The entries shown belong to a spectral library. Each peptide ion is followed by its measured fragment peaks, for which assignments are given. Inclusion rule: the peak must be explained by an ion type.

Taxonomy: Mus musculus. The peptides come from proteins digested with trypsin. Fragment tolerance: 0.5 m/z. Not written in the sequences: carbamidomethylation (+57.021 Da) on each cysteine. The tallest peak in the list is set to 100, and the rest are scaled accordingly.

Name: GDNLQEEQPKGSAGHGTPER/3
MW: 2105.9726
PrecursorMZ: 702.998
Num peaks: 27
110.13 25 Imm-H
173.04 14 b2
175.09 24 y1
287.08 36 b3
348.85 16 y6++
372.21 20 a4
400.23 15 b4
401.27 30 y3
484.91 21 y10++
548.96 22 y11++
559.32 39 y5
560.41 15 y5 isotope
597.57 100 y12++
640.28 15 b6-NH3
696.29 14 y6
717.06 14 y14-H2O++
726.22 19 y14++
753.39 27 y7
781.55 17 y15-H2O++
790.66 37 y15++
824.49 13 y8
854.56 19 y16++
911.57 21 y9
968.51 52 y10
969.48 24 y10 isotope
1193.72 36 y12
1194.64 22 y12 isotope
Conf.: 0.99

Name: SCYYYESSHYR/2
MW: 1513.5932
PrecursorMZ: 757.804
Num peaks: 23
110.10 15 Imm-H
136.10 100 Imm-Y
157.16 12 y1-H2O
175.14 29 y1
220.08 18 a2
248.10 83 b2
338.19 16 y2
411.16 27 b3
458.23 13 y3-NH3
475.22 14 y3
562.19 14 y4
649.41 43 y5
650.27 16 y5 isotope
778.43 51 y6
779.44 26 y6 isotope
924.39 15 y7-NH3
941.42 85 y7
942.41 54 y7 isotope
1087.52 12 y8-NH3
1104.49 47 y8
1105.56 31 y8 isotope
1267.59 35 y9
1268.61 23 y9 isotope
Conf.: 0.99